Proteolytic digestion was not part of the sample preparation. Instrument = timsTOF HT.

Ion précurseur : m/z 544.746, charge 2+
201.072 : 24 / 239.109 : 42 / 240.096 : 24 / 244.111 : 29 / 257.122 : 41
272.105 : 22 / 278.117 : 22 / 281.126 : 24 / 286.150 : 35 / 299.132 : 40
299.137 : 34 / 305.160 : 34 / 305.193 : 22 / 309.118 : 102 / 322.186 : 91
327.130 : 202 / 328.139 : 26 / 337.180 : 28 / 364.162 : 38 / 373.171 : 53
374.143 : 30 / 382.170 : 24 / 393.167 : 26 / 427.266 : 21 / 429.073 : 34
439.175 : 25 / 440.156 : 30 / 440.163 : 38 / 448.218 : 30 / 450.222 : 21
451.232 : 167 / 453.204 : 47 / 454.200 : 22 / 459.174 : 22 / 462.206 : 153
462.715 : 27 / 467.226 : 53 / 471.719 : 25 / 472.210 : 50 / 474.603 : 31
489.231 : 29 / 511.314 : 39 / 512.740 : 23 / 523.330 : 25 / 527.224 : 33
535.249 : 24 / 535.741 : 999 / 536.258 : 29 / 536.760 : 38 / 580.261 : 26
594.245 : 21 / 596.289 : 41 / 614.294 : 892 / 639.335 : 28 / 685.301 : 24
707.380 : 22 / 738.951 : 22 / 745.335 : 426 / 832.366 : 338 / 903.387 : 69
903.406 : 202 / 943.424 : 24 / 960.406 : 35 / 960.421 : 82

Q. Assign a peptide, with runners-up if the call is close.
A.
- QGASMYERF (confident)

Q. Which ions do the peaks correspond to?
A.
b(3)-NH3	240.096
b(3)	257.122
int. ER	286.150
y(4)-NH3++	299.137
y(2)-NH3	305.160
y(2)	322.186
b(4)-NH3	327.130
y(5)-H2O++	364.162
y(5)++	373.171
y(3)	451.232
b(8)-H2O++	453.204
b(8)++	462.206
parent-H2O++	535.741
y(4)-H2O	596.289
y(4)	614.294
y(5)	745.335
y(6)	832.366
y(7)	903.406
y(8)	960.421

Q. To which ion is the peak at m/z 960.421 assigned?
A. That's y(8) at m/z 960.421, in other words the last 8 residues (GASMYERF), charge 1+.

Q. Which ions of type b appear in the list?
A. b3 and b8.